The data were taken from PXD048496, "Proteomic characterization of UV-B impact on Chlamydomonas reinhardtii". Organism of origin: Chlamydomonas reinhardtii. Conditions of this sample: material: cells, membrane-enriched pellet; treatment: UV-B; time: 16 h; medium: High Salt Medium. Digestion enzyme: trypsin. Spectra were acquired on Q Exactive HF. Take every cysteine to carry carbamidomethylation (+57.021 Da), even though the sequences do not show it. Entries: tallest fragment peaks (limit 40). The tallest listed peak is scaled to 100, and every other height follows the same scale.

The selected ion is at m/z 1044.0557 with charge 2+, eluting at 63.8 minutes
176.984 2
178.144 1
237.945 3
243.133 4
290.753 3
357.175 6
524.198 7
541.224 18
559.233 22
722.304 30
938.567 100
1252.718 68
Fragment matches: 938.567 (y8) | 1252.718 (y11) | 243.133 (b2) | 357.175 (b3) | 559.233 (b5) | 722.304 (b6) | 541.224 (b5-H2O)
Candidates:
#1 (+27.99)-TLNSDYILSNPPKEILNK | uncertain